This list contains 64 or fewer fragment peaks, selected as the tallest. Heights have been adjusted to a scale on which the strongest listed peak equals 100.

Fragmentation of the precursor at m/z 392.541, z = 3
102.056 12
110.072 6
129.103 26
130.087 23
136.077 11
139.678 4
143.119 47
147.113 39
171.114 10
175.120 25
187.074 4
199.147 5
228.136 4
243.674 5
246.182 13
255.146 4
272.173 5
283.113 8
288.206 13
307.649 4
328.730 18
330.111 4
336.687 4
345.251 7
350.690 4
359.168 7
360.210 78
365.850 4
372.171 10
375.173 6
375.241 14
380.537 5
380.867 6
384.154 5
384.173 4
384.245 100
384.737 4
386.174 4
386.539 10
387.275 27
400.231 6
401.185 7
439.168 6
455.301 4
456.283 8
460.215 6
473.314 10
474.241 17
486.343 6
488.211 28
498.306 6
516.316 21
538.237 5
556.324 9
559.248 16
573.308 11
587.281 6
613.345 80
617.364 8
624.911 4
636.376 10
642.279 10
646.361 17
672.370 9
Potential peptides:
1) SRDEATEVIR, confident
Chemical formula: C47H82N16O19
Calculated mass: 1174.5942 Da
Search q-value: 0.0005
Source protein: Endonuclease MutS2 (mutS2, A0A8S0XAJ9)
Organism: Acididesulfobacillus acetoxydans
Measured neutral mass: 1174.601 Da
Residues whose order the peaks leave open: S1-D3
Annotated peaks: 102.06 (imm. E) | 175.12 (y(1)) | 288.21 (y(2)) | 359.17 (b(3)) | 386.17 (b(7)-18(2+)) | 386.54 (precursor-18(3+)) | 387.28 (y(3)) | 460.22 (a(4)) | 488.21 (b(4)) | 498.31 (y(4)-18) | 516.32 (y(4)) | 559.25 (b(5)) | 617.36 (y(5)) | 642.28 (b(6)-18)

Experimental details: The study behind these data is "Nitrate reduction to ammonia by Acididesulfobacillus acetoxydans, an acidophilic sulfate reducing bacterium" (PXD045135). Sample origin: Acididesulfobacillus acetoxydans. Recorded for this sample: strain: DSM 29876; material: cells; medium: anoxic basal medium with glycerol and yeast extract; time: mid-exponential phase; treatment: nitrate as electron acceptor (20 mM nitrate). enzyme=trypsin. Spectra from Orbitrap Exploris 480, fragmentation method HCD.